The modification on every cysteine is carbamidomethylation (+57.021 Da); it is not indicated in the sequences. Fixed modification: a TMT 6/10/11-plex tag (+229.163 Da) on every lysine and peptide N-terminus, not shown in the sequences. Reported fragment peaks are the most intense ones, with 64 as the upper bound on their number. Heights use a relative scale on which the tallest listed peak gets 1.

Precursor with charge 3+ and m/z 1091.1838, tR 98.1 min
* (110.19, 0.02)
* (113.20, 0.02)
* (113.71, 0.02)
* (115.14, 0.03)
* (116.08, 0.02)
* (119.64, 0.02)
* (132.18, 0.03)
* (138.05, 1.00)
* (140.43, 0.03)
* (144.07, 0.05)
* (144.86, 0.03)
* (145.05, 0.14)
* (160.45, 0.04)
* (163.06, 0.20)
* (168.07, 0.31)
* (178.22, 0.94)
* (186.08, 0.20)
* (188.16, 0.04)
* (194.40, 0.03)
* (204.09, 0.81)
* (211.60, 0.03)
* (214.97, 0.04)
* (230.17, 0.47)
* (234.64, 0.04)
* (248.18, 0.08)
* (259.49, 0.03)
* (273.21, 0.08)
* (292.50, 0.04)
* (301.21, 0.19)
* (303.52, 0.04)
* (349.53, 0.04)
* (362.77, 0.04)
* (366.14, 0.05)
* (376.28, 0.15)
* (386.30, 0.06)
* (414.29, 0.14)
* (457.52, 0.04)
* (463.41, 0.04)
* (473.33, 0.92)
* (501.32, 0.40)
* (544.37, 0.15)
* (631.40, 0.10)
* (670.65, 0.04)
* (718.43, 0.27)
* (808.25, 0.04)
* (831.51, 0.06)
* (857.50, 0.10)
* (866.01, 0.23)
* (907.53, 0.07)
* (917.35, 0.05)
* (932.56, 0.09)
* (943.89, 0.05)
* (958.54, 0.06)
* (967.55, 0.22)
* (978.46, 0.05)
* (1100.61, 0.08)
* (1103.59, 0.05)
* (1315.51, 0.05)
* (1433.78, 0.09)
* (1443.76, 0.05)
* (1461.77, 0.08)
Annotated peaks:
138.05  ox HexNAc fragment
473.33  y2
204.09  ox HexNAc
230.17  tag ion
501.32  b3
168.07  ox HexNAc-2H2O
718.43  y5
866.01  Y0²⁺
967.55  Y1²⁺
186.08  ox HexNAc-H2O
301.21  b1
376.28  y1
544.37  y3
414.29  b2
631.40  y4
932.56  y7
1100.61  b9
273.21  a1
386.30  a2
831.51  y6
366.14  ox HexHexNAc
144.07  ox HexNAc fragment
Proposed peptide: ALSPN[Glycan:HexNAc2Hex7]STISSAPK
Assignment confidence: fairly high, 90%
Mods: an N-glycan of composition HexNAc2Hex7 on N5 | Elemental formula: C128[13C]8H229N19[15N]2O69 | Theoretical neutral mass: 3270.5265 Da | Precursor error: +0.9 ppm | Measured neutral mass: 3270.530 Da

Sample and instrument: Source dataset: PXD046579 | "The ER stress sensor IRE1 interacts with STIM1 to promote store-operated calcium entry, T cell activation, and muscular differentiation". The sample material stems from Mus musculus. Sample conditions: strain: mouse embryonic fibroblasts; material: cells; medium: 25 mM glucose medium; extract: Fe-NTA phosphopeptide enrichment; mixed genotypes: IRE1 knockout and IRE1 knockout with IRE1-HA re-expression. Digestion was done with trypsin. The measurements used Orbitrap Fusion Lumos as the mass spectrometer and HCD for fragmentation.